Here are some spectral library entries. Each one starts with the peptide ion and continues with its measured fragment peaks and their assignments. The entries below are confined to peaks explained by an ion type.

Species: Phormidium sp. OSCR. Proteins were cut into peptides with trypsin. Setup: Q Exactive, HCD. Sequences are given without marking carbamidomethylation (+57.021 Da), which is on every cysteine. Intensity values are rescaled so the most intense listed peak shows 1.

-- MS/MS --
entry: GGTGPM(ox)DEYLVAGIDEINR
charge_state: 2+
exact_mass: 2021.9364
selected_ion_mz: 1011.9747
MZ  abundance  label
175.119  0.10  y1
229.118  0.04  internal-ID
245.094  0.05  internal-PM(ox)
289.162  0.11  y2
360.122  0.11  internal-PM(ox)D
402.245  0.10  y3
417.143  0.08  internal-GPM(ox)D
531.289  0.22  y4
629.290  0.05  y5-NH3
646.316  0.27  y5
743.260  0.07  b8-H2O
816.421  0.64  y7
875.921  0.11  y15 2+
887.458  1.00  y8
904.427  0.05  y16 2+
906.330  0.09  b9-H2O
986.526  0.62  y9
1002.971  0.04  parent-H2O 2+
1019.414  0.11  b10-H2O
1099.610  0.48  y10
1118.483  0.10  b11-H2O
1136.504  0.05  b11
1262.677  0.37  y11
1391.720  0.16  y12
1506.739  0.18  y13
ID confidence: 0.99

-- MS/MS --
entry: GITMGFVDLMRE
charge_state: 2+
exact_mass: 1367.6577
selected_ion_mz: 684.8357
MZ  abundance  label
102.055  0.07  immonium E
104.053  0.08  immonium M
120.081  0.54  immonium F
143.118  0.69  a2
148.060  0.03  y1
171.112  0.29  b2
187.144  0.04  internal-IT-CO
197.128  0.08  internal-IT-H2O
205.100  0.36  internal-TM-CO
215.138  0.09  internal-IT
233.094  0.13  internal-TM
254.149  0.34  b3-H2O
272.159  0.47  b3
290.116  0.09  internal-TMG
304.161  0.09  y2
435.205  0.09  y3
548.285  0.37  y4
663.313  0.37  y5
762.381  0.49  y6
909.445  0.25  y7
966.469  1.00  y8
1097.514  0.33  y9
1198.559  0.19  y10
ID confidence: 0.99

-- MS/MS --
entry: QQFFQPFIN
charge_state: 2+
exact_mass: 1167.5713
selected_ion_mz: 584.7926
MZ  abundance  label
84.045  0.07  immonium Q-NH3
86.097  1.00  immonium L/I
87.056  0.03  immonium N
101.071  0.05  a1
120.081  0.23  immonium F
133.061  0.22  y1
229.118  0.04  y2-NH3
239.114  0.03  b2-H2O
240.097  0.04  b2-NH3
246.144  0.10  y2
257.124  0.06  b2
358.213  0.03  internal-PFI
373.188  0.02  internal-FQP
387.166  0.08  b3-NH3
404.193  0.02  b3
423.202  0.03  internal-QFF
490.266  0.03  y4
534.235  0.05  b4-NH3
551.264  0.04  b4
661.310  0.08  b5-H2O
662.297  0.04  b5-NH3
679.321  0.15  b5
923.436  0.03  b7
ID confidence: 0.99

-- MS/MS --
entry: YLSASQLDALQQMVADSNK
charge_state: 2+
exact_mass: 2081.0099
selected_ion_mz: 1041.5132
MZ  abundance  label
147.113  0.13  y1
159.076  0.13  internal-SA
216.097  0.20  internal-SQ
242.150  0.09  internal-QL
249.160  0.68  a2
261.156  0.15  y2
277.154  0.49  b2
287.136  0.09  internal-ASQ
329.184  0.08  internal-SQL
346.177  0.34  b3-H2O
348.187  0.43  y3
364.187  0.25  b3
374.167  0.11  internal-SASQ
417.213  0.21  b4-H2O
435.224  0.09  b4
463.214  0.51  y4
504.242  0.09  b5-H2O
522.254  0.10  b5
534.251  1.00  y5
632.306  0.18  b6-H2O
633.320  0.47  y6
650.308  0.15  b6
745.395  0.08  b7-H2O
764.360  0.40  y7
875.392  0.17  y8-NH3
878.426  0.09  b8
892.420  0.38  y8
932.434  0.08  b9-NH3
949.465  0.12  b9
1002.467  0.09  y9-H2O
1003.458  0.25  y9-NH3
1020.478  0.38  y9
1133.561  0.50  y10
1204.595  0.49  y11
1319.626  0.92  y12
1432.710  0.56  y13
1543.742  0.15  y14-NH3
1560.770  0.18  y14
1647.808  0.37  y15
1718.842  0.10  y16
1805.884  0.14  y17
ID confidence: 0.99

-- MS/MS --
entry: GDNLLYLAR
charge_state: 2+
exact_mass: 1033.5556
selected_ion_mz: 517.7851
MZ  abundance  label
86.097  0.25  immonium L/I
87.056  0.66  immonium N
136.076  0.05  immonium Y
145.060  0.05  a2
158.092  0.03  y1-NH3
173.056  0.14  b2
175.119  0.32  y1
200.139  0.17  internal-NL-CO
228.132  0.03  internal-NL
229.130  0.11  y2-NH3
230.078  0.03  internal-DN
246.156  0.14  y2
249.159  0.05  internal-LY-CO
259.103  0.04  a3
269.087  0.11  b3-H2O
277.154  0.06  internal-LY
287.098  0.30  b3
342.215  0.04  y3-NH3
359.240  0.30  y3
372.188  0.17  a4
382.170  0.03  b4-H2O
400.182  0.04  b4
522.303  1.00  y4
635.386  0.93  y5
748.468  0.16  y6
ID confidence: 0.99